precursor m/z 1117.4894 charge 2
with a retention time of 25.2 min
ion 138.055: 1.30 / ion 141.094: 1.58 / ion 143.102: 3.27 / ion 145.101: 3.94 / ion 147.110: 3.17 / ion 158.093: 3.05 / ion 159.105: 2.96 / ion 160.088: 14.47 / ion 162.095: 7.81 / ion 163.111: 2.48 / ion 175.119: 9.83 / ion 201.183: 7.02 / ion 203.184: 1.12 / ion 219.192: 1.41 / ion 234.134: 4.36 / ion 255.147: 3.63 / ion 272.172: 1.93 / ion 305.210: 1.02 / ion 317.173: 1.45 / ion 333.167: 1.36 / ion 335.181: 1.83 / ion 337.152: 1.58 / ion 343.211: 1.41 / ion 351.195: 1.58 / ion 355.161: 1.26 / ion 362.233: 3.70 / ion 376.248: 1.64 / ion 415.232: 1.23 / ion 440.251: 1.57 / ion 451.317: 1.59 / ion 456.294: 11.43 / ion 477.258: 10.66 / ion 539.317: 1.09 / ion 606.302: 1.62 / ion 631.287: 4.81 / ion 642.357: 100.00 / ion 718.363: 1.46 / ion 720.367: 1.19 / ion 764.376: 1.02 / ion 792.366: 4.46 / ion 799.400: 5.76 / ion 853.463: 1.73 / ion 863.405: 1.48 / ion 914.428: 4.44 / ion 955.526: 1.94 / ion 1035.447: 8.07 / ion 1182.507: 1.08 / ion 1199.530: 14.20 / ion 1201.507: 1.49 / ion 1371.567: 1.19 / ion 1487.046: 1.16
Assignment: (itraq8)-GDEGEAGDP(ox)GDDNNDIAPR [more likely than not]
Neutral mass: 2232.964 Da
Interpreted peaks:
158.093 → y(1)-NH3
175.119 → y(1)
255.147 → y(2)-NH3
272.172 → y(2)
305.210 → cleaved tag
343.211 → y(3)
362.233 → b(1)
456.294 → y(4)
477.258 → b(2)
606.302 → b(3)
764.376 → a(5)
792.366 → b(5)
799.400 → y(7)
863.405 → b(6)
914.428 → y(8)
1035.447 → b(8)
1182.507 → y(11)-NH3
1199.530 → y(11)
1371.567 → y(13)

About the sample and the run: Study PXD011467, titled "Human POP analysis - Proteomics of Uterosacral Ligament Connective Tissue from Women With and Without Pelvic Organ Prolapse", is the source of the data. The sample was obtained from Homo sapiens. Sample conditions: material: uterosacral ligament connective tissue. Digestion: trypsin. Instrument | Q Exactive.